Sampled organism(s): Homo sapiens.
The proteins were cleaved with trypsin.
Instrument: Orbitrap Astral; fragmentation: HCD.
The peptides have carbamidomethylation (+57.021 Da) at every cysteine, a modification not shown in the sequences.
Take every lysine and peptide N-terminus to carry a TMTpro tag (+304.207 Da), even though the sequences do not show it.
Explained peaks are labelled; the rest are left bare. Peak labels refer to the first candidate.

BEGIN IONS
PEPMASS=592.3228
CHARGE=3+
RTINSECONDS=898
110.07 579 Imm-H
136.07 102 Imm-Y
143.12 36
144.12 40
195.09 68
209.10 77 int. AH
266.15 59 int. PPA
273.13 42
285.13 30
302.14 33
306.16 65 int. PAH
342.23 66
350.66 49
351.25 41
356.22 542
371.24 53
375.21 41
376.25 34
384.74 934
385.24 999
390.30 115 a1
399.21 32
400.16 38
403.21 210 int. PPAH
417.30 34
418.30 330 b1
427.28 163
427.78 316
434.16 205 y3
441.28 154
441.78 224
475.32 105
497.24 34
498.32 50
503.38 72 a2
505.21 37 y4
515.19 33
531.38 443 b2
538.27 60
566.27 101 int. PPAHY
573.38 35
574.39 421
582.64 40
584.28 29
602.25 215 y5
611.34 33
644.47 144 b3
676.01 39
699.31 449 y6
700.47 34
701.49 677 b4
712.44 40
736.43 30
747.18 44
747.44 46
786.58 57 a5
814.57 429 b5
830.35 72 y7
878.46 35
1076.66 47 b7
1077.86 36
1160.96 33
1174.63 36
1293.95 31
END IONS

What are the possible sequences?
LILGLMMPPAHYD [0.99]

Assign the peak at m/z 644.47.
The peak at m/z 644.47 is b3: the first 3 residues (LIL), charge 1+.

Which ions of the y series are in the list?
y3, y4, y5, y6 and y7.

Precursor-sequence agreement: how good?
By calculation the m/z is 592.3234, which means an error of -0.9 ppm.